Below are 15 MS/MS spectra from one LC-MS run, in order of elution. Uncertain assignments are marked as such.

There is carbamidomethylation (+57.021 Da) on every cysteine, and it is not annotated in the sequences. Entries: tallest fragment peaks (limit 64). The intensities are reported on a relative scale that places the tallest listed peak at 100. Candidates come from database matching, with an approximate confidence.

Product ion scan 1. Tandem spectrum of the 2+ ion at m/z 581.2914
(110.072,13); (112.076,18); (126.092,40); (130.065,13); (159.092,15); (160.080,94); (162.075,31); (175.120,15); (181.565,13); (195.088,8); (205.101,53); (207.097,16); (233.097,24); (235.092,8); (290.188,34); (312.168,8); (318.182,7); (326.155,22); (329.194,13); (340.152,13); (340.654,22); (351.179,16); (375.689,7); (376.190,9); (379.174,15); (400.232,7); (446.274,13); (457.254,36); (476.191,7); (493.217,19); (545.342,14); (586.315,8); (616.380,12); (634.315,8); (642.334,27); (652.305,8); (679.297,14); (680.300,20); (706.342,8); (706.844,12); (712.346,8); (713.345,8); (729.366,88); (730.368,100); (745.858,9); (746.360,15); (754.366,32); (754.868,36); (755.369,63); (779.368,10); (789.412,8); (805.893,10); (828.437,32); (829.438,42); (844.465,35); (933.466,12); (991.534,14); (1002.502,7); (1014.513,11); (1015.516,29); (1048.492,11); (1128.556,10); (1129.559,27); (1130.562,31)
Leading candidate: LDGSSK[Acetyl]LEDR
Confidence: strong
Modifications: acetylation on K6 | Molecular formula: C47H80N14O20 | Intensity explained: 6%
Peak labels: 126.09 imm. K(ac)-NH3, 175.12 y1, 789.41 y6, 933.47 y8, 1048.49 y9

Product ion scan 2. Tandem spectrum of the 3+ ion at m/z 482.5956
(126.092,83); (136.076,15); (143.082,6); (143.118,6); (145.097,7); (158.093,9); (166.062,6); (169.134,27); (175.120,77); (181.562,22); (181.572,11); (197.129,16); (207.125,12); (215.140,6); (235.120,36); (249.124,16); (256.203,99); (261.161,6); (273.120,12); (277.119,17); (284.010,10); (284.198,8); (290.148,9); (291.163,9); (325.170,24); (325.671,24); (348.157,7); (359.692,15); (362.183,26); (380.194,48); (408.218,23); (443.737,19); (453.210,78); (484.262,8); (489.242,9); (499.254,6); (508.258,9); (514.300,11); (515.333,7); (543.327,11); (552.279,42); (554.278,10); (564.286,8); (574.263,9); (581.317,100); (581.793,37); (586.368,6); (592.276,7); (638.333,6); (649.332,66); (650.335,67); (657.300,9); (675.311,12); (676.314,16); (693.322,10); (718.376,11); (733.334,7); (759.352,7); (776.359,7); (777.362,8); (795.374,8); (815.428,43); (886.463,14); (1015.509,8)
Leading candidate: K[Acetyl]IFEAPHPHATR
Confidence: very strong
Modifications: acetylation on K1 | Molecular formula: C66H100N20O17 | Intensity explained: 44%
Peak labels: 126.09 imm. K(ac)-NH3, 143.12 a1, 158.09 y1-NH3, 175.12 y1, 256.20 a2, 284.20 b2, 291.16 y5++, 348.16 FEA internal, 359.69 y6++, 408.22 y7++, 443.74 y8++, 484.26 y4, 499.25 y9-H2O++, 508.26 y9++, 564.29 y5-NH3, 581.32 y5, 581.79 y10++, 638.33 y11++, 718.38 y6, 815.43 y7, 886.46 y8, 1015.51 y9

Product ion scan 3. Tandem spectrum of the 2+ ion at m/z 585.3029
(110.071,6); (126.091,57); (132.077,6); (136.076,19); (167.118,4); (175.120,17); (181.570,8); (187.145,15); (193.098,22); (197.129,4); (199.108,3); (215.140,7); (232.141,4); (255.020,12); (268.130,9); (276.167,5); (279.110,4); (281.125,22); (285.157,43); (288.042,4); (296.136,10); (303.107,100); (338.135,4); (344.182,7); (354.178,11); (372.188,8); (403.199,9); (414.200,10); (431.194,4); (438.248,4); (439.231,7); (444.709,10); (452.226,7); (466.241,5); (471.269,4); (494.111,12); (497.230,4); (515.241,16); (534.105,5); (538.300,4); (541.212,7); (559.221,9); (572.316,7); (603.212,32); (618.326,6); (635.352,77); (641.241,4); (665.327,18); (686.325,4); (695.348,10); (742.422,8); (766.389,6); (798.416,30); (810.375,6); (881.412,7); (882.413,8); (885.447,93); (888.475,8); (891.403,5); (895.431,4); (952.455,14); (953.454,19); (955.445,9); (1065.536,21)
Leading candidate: NK[Acetyl]SYPVYTR
Confidence: very strong
Modifications: acetylation on K2 | Molecular formula: C53H80N14O16 | Intensity explained: 42%
Peak labels: 126.09 imm. K(ac)-NH3, 136.08 imm. Y, 175.12 y1, 268.13 b4++, 276.17 y2, 285.16 b2, 354.18 b3-H2O, 372.19 b3, 439.23 y3, 538.30 y4, 618.33 y5-NH3, 635.35 y5, 798.42 y6, 885.45 y7

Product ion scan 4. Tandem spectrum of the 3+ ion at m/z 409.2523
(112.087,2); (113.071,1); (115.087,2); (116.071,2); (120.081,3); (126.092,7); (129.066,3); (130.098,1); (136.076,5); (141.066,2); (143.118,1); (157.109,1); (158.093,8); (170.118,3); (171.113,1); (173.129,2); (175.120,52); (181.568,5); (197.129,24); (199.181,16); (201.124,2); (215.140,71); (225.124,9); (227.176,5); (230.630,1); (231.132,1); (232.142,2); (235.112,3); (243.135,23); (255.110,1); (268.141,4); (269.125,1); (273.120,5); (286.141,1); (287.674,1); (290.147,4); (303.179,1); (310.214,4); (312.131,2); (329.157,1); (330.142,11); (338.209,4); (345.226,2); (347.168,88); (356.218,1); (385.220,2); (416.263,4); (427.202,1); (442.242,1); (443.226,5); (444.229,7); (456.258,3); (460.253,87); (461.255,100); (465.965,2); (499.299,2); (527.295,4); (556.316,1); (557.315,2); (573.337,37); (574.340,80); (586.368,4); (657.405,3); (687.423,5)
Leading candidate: RIDAAIK[Acetyl]IQR
Confidence: strong
Modifications: acetylation on K7 | Molecular formula: C53H96N18O15 | Intensity explained: 12%
Peak labels: 112.09 imm. R-NH3, 126.09 imm. K(ac)-NH3, 143.12 imm. K(ac), 157.11 y1-H2O, 158.09 y1-NH3, 175.12 y1, 303.18 y2, 385.22 b3, 416.26 y3, 456.26 b4, 499.30 a5, 527.30 b5, 586.37 y4

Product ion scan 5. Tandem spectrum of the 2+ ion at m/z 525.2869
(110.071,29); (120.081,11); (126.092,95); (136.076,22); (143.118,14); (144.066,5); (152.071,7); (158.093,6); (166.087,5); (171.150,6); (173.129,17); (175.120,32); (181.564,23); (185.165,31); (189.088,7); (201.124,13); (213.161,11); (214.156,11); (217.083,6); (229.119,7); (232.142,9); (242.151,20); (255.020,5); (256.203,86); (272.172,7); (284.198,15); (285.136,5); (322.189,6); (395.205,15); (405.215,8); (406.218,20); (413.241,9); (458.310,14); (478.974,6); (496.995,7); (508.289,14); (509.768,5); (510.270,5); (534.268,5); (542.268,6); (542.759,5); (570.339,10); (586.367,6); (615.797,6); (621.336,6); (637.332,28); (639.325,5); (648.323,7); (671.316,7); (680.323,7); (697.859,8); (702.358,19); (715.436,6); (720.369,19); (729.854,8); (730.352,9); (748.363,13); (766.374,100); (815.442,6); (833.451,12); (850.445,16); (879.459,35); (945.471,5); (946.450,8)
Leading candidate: K[Acetyl]LEEIYGR
Confidence: very strong
Modifications: acetylation on K1 | Molecular formula: C47H76N12O15 | Intensity explained: 50%
Peak labels: 126.09 imm. K(ac)-NH3, 136.08 imm. Y, 143.12 a1, 158.09 y1-NH3, 175.12 y1, 232.14 y2, 256.20 a2, 284.20 b2, 395.21 y3, 413.24 b3, 508.29 y4, 637.33 y5, 748.36 y6-H2O, 766.37 y6, 879.46 y7

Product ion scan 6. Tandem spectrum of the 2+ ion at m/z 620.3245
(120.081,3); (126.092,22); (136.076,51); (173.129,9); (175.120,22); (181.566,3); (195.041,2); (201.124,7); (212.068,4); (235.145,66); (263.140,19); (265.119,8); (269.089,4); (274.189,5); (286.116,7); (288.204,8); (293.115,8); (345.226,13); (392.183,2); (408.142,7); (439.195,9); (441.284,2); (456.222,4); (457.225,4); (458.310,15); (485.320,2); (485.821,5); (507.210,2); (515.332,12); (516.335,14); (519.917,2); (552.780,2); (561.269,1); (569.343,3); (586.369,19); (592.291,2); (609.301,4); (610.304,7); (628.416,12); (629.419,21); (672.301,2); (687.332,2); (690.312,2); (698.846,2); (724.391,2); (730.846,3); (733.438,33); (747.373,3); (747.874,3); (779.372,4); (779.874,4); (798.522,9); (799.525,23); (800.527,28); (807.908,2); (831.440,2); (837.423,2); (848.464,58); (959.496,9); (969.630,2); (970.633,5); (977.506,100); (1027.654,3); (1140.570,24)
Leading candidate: VYEDFQK[Acetyl]IR
Confidence: very strong
Modifications: acetylation on K7 | Molecular formula: C57H86N14O17 | Intensity explained: 65%
Peak labels: 120.08 imm. F, 126.09 imm. K(ac)-NH3, 136.08 imm. Y, 175.12 y1, 235.15 a2, 263.14 b2, 265.12 YE-CO internal, 288.20 y2, 293.12 YE internal, 392.18 b3, 408.14 YED internal, 441.28 y3-NH3, 458.31 y3, 507.21 b4, 561.27 DFQK[Acetyl] internal, 569.34 y4-NH3, 586.37 y4, 733.44 y5, 831.44 y6-NH3, 848.46 y6, 959.50 y7-H2O, 977.51 y7, 1140.57 y8

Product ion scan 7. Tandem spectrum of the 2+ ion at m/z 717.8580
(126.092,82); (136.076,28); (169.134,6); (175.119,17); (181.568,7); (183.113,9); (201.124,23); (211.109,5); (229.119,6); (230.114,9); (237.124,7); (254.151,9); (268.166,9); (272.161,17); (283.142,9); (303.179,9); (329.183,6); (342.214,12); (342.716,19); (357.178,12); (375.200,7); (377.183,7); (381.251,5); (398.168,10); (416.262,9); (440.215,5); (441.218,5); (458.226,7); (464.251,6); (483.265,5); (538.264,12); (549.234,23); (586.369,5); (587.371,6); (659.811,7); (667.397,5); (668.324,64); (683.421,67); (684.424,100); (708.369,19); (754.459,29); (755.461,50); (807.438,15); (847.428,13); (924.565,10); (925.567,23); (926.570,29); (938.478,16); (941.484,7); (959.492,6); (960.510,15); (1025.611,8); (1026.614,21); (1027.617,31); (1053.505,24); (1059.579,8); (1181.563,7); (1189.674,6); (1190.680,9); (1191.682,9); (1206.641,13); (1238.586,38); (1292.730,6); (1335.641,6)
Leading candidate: VPGQDMVK[Acetyl]YAER
Confidence: very strong
Modifications: acetylation on K8 | Molecular formula: C62H99N17O20S | Intensity explained: 35%
Peak labels: 126.09 imm. K(ac)-NH3, 136.08 imm. Y, 169.13 a2, 175.12 y1, 254.15 b3, 283.14 PGQ internal, 375.20 y3, 398.17 PGQD internal, 538.26 y4, 659.81 y11-NH3++, 668.32 y11++, 708.37 y5, 807.44 y6, 938.48 y7, 1053.51 y8, 1181.56 y9, 1238.59 y10, 1335.64 y11

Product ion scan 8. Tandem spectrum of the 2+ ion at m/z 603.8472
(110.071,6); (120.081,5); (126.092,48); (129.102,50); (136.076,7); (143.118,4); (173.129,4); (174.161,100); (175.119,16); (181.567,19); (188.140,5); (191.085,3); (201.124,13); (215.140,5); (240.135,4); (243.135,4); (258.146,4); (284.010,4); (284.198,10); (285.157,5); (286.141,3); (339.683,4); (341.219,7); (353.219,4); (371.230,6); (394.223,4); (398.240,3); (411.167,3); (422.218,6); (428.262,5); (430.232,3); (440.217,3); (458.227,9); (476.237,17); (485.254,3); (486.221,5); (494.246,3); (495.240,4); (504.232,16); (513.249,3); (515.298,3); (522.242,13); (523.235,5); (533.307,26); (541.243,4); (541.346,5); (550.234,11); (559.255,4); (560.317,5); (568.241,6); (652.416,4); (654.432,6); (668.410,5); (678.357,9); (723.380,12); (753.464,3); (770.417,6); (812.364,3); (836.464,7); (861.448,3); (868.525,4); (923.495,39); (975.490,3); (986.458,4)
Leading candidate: LK[Acetyl]SLGYNTIR
Confidence: strong
Close rivals: [Acetyl]-LKSLGYNTIR (very weak)
Modifications: acetylation on K2 | Molecular formula: C54H91N15O16 | Intensity explained: 25%
Peak labels for the leading candidate: 126.09 imm. K(ac)-NH3, 136.08 imm. Y, 143.12 imm. K(ac), 175.12 y1, 284.20 b2, 353.22 b3-H2O, 371.23 b3, 723.38 y6, 836.46 y7, 923.50 y8

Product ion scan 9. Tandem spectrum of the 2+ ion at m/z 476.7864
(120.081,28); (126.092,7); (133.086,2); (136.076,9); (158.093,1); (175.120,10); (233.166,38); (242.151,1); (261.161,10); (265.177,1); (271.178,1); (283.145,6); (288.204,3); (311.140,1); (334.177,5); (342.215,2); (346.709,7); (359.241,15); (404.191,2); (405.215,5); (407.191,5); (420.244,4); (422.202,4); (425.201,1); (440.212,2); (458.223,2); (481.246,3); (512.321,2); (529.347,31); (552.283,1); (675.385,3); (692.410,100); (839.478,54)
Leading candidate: IFYK[Acetyl]ALR
Confidence: very strong
Modifications: acetylation on K4 | Molecular formula: C47H73N11O10 | Intensity explained: 95%
Peak labels: 120.08 imm. F, 126.09 imm. K(ac)-NH3, 136.08 imm. Y, 158.09 y1-NH3, 175.12 y1, 233.17 a2, 242.15 K[Acetyl]A internal, 261.16 b2, 265.18 y4++, 271.18 y2-NH3, 283.15 FY-CO internal, 288.20 y2, 311.14 FY internal, 334.18 YK[Acetyl] internal, 342.22 y3-NH3, 346.71 y5++, 359.24 y3, 405.22 YK[Acetyl]A internal, 420.24 y6++, 481.25 FYK[Acetyl] internal, 512.32 y4-NH3, 529.35 y4, 552.28 FYK[Acetyl]A internal, 675.39 y5-NH3, 692.41 y5, 839.48 y6

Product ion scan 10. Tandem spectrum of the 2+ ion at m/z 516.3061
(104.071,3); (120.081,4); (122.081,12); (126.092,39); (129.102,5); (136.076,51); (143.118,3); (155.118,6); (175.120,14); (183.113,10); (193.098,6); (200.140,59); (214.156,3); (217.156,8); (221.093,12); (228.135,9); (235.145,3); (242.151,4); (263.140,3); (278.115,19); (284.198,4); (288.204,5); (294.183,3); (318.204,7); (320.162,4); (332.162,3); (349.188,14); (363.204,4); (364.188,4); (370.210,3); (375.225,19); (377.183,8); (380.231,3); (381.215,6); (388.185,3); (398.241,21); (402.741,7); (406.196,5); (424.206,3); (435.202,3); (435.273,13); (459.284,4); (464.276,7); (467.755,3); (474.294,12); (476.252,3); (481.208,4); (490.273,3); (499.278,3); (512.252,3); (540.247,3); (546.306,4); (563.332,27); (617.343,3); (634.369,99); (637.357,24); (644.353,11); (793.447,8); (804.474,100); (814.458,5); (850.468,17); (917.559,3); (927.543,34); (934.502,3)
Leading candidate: NLK[Acetyl]AQFLR
Confidence: very strong
Modifications: acetylation on K3 | Molecular formula: C47H78N14O12 | Intensity explained: 55%
Peak labels: 120.08 imm. F, 126.09 imm. K(ac)-NH3, 143.12 imm. K(ac), 175.12 y1, 200.14 a2, 214.16 K[Acetyl]A-CO internal, 228.14 b2, 235.15 b4++, 242.15 K[Acetyl]A internal, 284.20 LK[Acetyl] internal, 288.20 y2, 370.21 K[Acetyl]AQ internal, 380.23 b3-H2O, 381.22 b3-NH3, 398.24 b3, 402.74 y6++, 435.27 y3, 459.28 y7++, 546.31 y4-NH3, 563.33 y4, 617.34 y5-NH3, 634.37 y5, 804.47 y6, 917.56 y7

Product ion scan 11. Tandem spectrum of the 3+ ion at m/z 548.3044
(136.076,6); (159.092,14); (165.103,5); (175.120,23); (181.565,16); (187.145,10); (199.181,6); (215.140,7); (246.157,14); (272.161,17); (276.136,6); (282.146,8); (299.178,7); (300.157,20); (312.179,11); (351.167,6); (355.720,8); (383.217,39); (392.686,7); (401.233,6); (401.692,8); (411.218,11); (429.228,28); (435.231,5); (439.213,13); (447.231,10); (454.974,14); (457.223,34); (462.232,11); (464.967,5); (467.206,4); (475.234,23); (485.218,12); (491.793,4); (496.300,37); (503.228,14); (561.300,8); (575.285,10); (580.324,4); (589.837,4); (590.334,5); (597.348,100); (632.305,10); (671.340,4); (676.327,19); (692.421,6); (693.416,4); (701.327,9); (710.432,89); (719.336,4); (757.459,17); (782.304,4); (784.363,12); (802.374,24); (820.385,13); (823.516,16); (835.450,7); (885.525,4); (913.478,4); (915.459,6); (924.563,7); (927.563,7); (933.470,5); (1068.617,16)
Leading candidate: [Acetyl]-KEFQGSTILTIAHR
Confidence: strong
Modifications: acetylation on the N-terminus | Molecular formula: C73H119N21O22 | Intensity explained: 60%
Peak labels: 175.12 y1, 187.15 TI-CO internal, 215.14 TI internal, 272.16 a2, 276.14 FQ internal, 282.15 b2-H2O, 299.18 y5++, 300.16 b2, 312.18 y2, 351.17 b6-H2O++, 355.72 y6++, 383.22 y3, 401.69 b7-H2O++, 496.30 y4, 575.29 b4, 580.32 y5-NH3, 589.84 y11-H2O++, 590.33 y11-NH3++, 597.35 y5, 632.31 b5, 692.42 y6-H2O, 701.33 b6-H2O, 710.43 y6, 719.34 b6, 802.37 b7-H2O, 820.39 b7, 823.52 y7, 915.46 b8-H2O, 924.56 y8, 933.47 b8, 1068.62 y10

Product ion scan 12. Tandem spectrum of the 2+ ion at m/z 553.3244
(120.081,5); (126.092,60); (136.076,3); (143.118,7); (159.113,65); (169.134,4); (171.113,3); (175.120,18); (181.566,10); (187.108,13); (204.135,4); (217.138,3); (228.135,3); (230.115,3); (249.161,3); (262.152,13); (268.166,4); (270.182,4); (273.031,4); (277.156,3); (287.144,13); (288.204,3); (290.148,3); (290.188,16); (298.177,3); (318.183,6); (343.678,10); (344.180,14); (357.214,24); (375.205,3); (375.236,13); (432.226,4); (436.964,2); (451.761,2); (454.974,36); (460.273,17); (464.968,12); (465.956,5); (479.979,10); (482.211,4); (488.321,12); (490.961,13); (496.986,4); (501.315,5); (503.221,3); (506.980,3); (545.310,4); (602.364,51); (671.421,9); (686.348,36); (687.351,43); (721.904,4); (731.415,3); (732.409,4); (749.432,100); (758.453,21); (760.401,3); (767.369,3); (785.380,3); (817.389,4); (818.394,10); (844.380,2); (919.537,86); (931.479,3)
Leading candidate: SVK[Acetyl]FNLLSR
Confidence: very strong
Modifications: acetylation on K3 | Molecular formula: C50H84N14O14 | Intensity explained: 62%
Peak labels: 120.08 imm. F, 126.09 imm. K(ac)-NH3, 143.12 imm. K(ac), 159.11 a2, 175.12 y1, 187.11 b2, 228.14 NL internal, 262.15 y2, 270.18 VK[Acetyl] internal, 290.19 K[Acetyl]F-CO internal, 318.18 K[Acetyl]F internal, 357.21 b3, 375.21 FNL internal, 375.24 y3, 432.23 K[Acetyl]FN internal, 451.76 y7-NH3++, 460.27 y7++, 488.32 y4, 545.31 K[Acetyl]FNL internal, 602.36 y5, 731.42 b6, 732.41 y6-NH3, 749.43 y6, 919.54 y7

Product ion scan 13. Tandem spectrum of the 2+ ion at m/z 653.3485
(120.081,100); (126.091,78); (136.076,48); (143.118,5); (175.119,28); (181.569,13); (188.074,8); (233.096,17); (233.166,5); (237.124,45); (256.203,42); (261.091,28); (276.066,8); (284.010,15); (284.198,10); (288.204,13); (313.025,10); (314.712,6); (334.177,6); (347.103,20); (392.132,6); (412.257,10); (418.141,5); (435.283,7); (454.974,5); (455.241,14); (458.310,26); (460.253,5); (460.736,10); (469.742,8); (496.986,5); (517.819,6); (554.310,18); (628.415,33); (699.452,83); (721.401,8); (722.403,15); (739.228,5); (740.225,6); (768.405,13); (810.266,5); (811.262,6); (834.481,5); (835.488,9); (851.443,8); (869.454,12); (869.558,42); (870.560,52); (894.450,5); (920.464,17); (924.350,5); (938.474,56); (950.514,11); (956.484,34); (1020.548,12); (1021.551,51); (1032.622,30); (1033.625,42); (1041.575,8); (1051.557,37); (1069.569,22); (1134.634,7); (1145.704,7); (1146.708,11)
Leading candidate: K[Acetyl]FHVVDTSLFA
Confidence: very strong
Modifications: acetylation on K1 | Molecular formula: C62H92N14O17 | Intensity explained: 35%
Peak labels: 120.08 imm. F, 126.09 imm. K(ac)-NH3, 143.12 a1, 237.12 y2, 455.24 b3, 469.74 b8-H2O++, 554.31 b4, 768.41 b6, 869.45 b7, 938.47 b8-H2O, 956.48 b8, 1041.58 a9, 1051.56 b9-H2O, 1069.57 b9

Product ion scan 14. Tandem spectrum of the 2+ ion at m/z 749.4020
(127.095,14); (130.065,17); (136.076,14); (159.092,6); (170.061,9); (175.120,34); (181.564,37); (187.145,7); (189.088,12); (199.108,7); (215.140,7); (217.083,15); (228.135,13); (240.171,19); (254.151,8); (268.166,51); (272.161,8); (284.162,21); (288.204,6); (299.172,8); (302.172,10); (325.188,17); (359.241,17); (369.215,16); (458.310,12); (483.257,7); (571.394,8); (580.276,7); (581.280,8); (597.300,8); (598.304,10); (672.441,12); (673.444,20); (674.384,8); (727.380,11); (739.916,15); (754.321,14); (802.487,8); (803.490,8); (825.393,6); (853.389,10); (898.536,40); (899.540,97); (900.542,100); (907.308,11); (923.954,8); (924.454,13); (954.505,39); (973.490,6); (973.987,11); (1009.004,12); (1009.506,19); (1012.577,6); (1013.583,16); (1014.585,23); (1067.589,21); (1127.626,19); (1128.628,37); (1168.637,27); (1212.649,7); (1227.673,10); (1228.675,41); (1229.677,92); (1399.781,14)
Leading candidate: SEITLGK[Acetyl]YLFER
Confidence: strong
Modifications: acetylation on K7 | Molecular formula: C69H108N16O21 | Intensity explained: 15%
Peak labels: 136.08 imm. Y, 175.12 y1, 189.09 a2, 217.08 b2, 302.17 a3, 727.38 y5, 954.51 y7, 1067.59 y8, 1168.64 y9

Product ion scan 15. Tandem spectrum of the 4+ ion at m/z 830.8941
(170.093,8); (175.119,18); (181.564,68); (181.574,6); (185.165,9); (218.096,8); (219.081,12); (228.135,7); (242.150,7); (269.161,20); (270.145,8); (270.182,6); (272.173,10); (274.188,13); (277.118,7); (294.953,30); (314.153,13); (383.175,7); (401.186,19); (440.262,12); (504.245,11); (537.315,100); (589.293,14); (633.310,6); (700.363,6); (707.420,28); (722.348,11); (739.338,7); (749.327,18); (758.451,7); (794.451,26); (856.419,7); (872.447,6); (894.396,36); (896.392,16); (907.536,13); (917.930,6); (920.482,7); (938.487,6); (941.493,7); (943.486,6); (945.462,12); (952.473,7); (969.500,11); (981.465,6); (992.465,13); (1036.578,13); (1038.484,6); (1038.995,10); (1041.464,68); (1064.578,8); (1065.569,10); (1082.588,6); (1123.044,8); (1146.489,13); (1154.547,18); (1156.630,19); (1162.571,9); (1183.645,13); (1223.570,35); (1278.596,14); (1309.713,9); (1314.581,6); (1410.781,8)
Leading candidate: NMLK[Acetyl]DSHLDPELFHDIQVSYFCAEDVR
Confidence: moderate
Close rivals: [Acetyl]-NMLKDSHLDPELFHDIQVSYFCAEDVR (very weak)
Peak labels for the leading candidate: 175.12 y1, 218.10 a2, 274.19 y2, 589.29 y5, 739.34 PELFHD internal, 749.33 y6, 896.39 y7, 917.93 b15++, 1038.48 b17++, 1039.00 b17++ isotope, 1123.04 b19-NH3++, 1146.49 y9

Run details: The sample was sourced from Saccharomyces cerevisiae. Recorded for this sample: material: cells; medium: medium lacking leucine and uracil. The proteins underwent trypsin digestion. Spectra from Orbitrap Eclipse, fragmentation method HCD.